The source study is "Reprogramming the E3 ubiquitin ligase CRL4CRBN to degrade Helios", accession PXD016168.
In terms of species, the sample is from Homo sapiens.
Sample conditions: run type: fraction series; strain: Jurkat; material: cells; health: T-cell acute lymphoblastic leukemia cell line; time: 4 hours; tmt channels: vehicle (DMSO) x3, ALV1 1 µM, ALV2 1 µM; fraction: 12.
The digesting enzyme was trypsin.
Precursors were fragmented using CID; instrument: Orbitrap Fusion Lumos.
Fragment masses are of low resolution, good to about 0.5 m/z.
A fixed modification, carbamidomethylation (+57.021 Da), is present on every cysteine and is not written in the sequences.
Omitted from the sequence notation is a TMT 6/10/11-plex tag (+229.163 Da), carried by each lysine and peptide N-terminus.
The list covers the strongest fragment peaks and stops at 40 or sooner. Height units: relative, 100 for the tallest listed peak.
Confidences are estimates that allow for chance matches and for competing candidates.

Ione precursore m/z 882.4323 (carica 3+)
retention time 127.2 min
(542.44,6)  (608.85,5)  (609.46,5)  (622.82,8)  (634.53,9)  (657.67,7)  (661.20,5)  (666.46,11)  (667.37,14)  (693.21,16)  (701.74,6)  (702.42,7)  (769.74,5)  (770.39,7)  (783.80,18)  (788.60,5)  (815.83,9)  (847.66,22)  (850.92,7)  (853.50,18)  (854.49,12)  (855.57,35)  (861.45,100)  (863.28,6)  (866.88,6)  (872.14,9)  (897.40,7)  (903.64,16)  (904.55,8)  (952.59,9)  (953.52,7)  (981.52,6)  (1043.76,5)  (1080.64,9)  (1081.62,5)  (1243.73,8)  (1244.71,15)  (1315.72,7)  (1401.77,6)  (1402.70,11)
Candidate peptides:
#1 NVVFVDM[Oxidation]GHSAYQVSVCAFNR (0.99)
PTMs: oxidation on M7
Monoisotopic mass: 2644.2729 Da
Share of listed intensity explained: 45%
Bonds covered: 10 of 20
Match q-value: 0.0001
Organism: Homo sapiens
Neutral mass: 2644.275 Da
Labelled peaks:
- 667.37: y_5
- 853.50: y_7
- 952.59: y_8
- 1080.64: y_9
- 1243.73: y_10
- 1401.77: y_12
- 872.14: y_15 2+
- 542.44: b_3
- 788.60: b_5
- 903.64: b_6
- 1244.71: b_9
- 666.46: b_10 2+
- 1402.70: b_11
- 783.80: b_12 2+
- 847.66: b_13 2+
- 693.21: b_11-H2O 2+ or y_12-NH3 2+
- 854.49: y_7 M+1
- 904.55: b_6 M+1
- 1081.62: y_9 M+1